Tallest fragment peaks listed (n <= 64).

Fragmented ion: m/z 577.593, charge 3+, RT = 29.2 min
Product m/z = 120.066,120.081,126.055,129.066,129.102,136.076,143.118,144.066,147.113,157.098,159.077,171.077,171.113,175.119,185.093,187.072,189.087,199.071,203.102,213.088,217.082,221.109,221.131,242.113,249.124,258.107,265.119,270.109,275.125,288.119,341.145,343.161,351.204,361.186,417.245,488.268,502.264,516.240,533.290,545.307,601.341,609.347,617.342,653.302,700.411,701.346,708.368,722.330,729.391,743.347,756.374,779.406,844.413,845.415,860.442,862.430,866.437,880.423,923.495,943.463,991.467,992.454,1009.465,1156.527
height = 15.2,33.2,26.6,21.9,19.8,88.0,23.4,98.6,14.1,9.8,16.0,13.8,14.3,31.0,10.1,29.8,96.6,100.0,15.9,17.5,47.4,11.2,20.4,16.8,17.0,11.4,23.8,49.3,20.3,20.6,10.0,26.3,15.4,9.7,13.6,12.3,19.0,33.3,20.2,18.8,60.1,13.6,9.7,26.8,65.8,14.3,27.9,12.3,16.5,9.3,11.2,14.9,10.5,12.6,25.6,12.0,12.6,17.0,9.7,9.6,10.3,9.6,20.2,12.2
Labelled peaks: y1 +T = 120.07; y2 +T = 221.11; y5 +HSA = 516.24; y6 +H = 653.30; y8 +NI = 880.42; y9 +E = 1009.47; y10 +F = 1156.53; y13 2+ +GET = 722.33; b2 +DT = 217.08; b3 +A = 288.12; y2-H2O = 203.10; y8-H2O = 862.43; y9-H2O = 991.47; y9-NH3 = 992.45; b2-H2O = 199.07; b3-H2O = 270.11; a2 = 189.09; internal AGE = 258.11; imm F = 120.08
Proposed peptide: DTAGETFENIHHSATT
Estimated probability: 0.99
Other candidates: -
Share of listed intensity explained: 36%; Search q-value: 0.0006; Observed mass: 1729.757 Da; Cleavage: one end was not made by the enzyme; Residues whose order the peaks leave open: D1-T2, G4-T6, N9-I10, H12-A14

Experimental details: The peptides come from proteins digested with trypsin. Fragmentation was carried out by HCD.